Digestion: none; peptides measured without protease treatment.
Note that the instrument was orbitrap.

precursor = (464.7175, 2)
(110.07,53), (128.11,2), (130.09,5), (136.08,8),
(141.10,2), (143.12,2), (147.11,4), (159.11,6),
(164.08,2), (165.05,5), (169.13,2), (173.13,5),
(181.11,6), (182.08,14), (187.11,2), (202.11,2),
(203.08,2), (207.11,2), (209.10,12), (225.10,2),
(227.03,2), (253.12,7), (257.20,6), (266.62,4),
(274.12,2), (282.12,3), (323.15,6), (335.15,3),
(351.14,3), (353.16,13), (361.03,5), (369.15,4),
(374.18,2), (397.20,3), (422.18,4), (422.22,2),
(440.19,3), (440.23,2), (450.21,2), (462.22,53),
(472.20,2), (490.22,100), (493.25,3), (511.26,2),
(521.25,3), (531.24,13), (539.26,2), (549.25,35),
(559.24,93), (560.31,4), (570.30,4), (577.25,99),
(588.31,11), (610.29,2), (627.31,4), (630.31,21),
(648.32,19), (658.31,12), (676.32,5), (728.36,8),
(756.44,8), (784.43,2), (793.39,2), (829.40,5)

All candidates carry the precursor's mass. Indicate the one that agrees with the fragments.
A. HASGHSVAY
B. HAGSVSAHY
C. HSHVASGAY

A

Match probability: 0.99
What each peak is:
490.22 b5
577.25 b6
559.24 b6-H2O
462.22 a5
110.07 imm. H
549.25 a6
648.32 a7
182.08 y1
353.16 b4
209.10 b2
658.31 b7-H2O
136.08 imm. Y
253.12 y2
181.11 a2
159.11 internal-SV-CO
676.32 b7
369.15 internal-SGHS
282.12 internal-SGH
335.15 b4-H2O
187.11 internal-SV
472.20 b5-H2O
374.18 b8^2
225.10 internal-HS